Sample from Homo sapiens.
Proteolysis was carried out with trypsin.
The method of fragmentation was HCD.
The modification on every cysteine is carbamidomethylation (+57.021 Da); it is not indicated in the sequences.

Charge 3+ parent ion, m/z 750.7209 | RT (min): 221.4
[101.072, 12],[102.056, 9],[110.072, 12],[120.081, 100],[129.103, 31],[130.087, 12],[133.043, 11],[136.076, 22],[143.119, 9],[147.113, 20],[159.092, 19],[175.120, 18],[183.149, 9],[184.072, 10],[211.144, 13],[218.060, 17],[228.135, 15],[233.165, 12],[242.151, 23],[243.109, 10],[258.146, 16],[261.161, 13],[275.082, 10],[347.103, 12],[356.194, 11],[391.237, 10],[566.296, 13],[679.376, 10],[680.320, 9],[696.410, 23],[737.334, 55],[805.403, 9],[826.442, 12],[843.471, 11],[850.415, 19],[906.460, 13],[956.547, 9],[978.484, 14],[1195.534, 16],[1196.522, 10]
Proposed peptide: LQNLNIFLVGCGAIGCEMLK (99%)
PTMs: only the fixed ones
Formula: C98H164N26O28S3
Calculated monoisotopic mass: 2249.1371 Da
Error: +1.7 ppm
From protein: Ubiquitin-like modifier-activating enzyme 6 (UBA6, A0AVT1)
Order not shown by the fragments: L1-Q2, L4-I6, G10-C11, G12-A13, C16-E17, M18-L19
Peak identities:
[101.072, 12] = imm(Q),[102.056, 9] = imm(E),[110.072, 12] = none,[120.081, 100] = imm(F),[129.103, 31] = y1-H2O,[130.087, 12] = y1-NH3,[133.043, 11] = imm(C(cam)),[136.076, 22] = none,[143.119, 9] = none,[147.113, 20] = y1,[159.092, 19] = none,[175.120, 18] = none,[183.149, 9] = none,[184.072, 10] = none,[211.144, 13] = none,[218.060, 17] = GC internal,[228.135, 15] = NL internal,[233.165, 12] = IF-CO internal,[242.151, 23] = b2,[243.109, 10] = QN internal,[258.146, 16] = none,[261.161, 13] = IF internal,[275.082, 10] = GCG internal,[347.103, 12] = GCE internal,[356.194, 11] = b3,[391.237, 10] = y3,[566.296, 13] = b5-NH3,[679.376, 10] = b6-NH3,[680.320, 9] = y5,[696.410, 23] = b6,[737.334, 55] = y6,[805.403, 9] = none,[826.442, 12] = b7-NH3,[843.471, 11] = b7,[850.415, 19] = y7,[906.460, 13] = none,[956.547, 9] = b8,[978.484, 14] = y9,[1195.534, 16] = y11,[1196.522, 10] = none